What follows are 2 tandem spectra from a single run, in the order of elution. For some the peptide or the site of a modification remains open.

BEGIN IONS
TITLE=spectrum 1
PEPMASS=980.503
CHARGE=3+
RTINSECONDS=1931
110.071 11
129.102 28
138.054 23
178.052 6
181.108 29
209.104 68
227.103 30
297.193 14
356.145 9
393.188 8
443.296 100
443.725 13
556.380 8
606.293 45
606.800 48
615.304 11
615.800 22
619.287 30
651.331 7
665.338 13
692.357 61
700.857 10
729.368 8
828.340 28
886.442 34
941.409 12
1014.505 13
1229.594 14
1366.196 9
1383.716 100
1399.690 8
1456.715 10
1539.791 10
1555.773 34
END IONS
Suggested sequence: HAPSPEPAVQGTGVAGVPEESGDAAAIPAKK at M+1
Reliability: very likely
Peak annotations: 110.071 = immonium H | 129.102 = y1-H2O | 181.108 = a2 | 209.104 = b2 | 227.103 = int. PE | 297.193 = int. PAK | 356.145 = int. PEE | 393.188 = b4 | 443.296 = y4 | 443.725 = b9(2+) | 556.380 = y5 | 606.293 = b13-H2O(2+) | 606.800 = b13-H2O(2+)+i | 615.304 = b13(2+) | 615.800 = b13(2+)+i | 619.287 = b6 | 692.357 = y14(2+) | 886.442 = b9 | 1014.505 = b10 | 1229.594 = b13 | 1383.716 = y14 | 1399.690 = b15 | 1456.715 = b16 | 1539.791 = y16 | 1555.773 = b17

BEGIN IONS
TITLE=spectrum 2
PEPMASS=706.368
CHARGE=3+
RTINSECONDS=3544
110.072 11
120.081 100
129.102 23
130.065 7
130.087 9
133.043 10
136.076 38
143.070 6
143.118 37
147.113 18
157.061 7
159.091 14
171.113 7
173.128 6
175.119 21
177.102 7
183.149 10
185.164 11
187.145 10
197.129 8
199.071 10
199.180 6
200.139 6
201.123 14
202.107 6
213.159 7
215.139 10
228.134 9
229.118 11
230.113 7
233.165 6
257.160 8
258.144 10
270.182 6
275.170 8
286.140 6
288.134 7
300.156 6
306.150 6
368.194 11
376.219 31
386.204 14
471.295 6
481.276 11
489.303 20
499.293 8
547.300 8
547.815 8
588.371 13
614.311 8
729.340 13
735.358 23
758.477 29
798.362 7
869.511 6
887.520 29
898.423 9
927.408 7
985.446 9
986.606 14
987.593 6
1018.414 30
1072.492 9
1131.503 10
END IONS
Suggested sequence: [Carbamidomethyl]-LGGTIDDC[Carbamidomethyl]ELVEGLVLTQK
Reliability: likely
Peak annotations: 129.102 = y1-H2O | 130.087 = y1-NH3 | 133.043 = immonium C(cam) | 143.118 = a1 | 147.113 = y1 | 171.113 = b1 | 185.164 = int. LV-CO | 187.145 = int. TI-CO | 197.129 = int. TI-H2O | 200.139 = a2 | 201.123 = int. ID-CO | 213.159 = int. LV | 215.139 = int. TI | 228.134 = b2 | 229.118 = int. ID | 230.113 = int. TQ | 257.160 = a3 | 258.144 = y2-NH3 | 270.182 = int. GLV | 275.170 = y2 | 286.140 = int. VEG | 300.156 = int. EGL | 368.194 = b4-H2O | 376.219 = y3 | 386.204 = b4 | 471.295 = y4-H2O | 481.276 = b5-H2O | 489.303 = y4 | 499.293 = b5 | 588.371 = y5 | 614.311 = b6 | 729.340 = b7 | 758.477 = y7 | 869.511 = y8-H2O | 887.520 = y8 | 1018.414 = b9 | 1131.503 = b10

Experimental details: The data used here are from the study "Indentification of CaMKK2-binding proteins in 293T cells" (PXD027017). The sample comes from Homo sapiens. Affinity pull-down of Flag-tagged CaMKK2 from 293T cells under cystine starvation to identify CaMKK2-binding proteins. Flag-CaMKK2 immunoprecipitate is compared with an empty vector Flag control. Flag immunoprecipitation from 293T cells overexpressing Flag-EV or Flag-CaMKK2; SDS-PAGE separation, in-gel digestion, peptide extraction; LC-MS/MS on Q Exactive; Proteome Discoverer 2.1. Sample details: strain: HEK293T; material: cells; genotype: Flag empty vector; treatment: pull-down control (Flag empty vector); extract: anti-Flag immunoprecipitate. Cleavage enzyme: trypsin. Peptides were fragmented with HCD and the spectra were recorded on Q Exactive.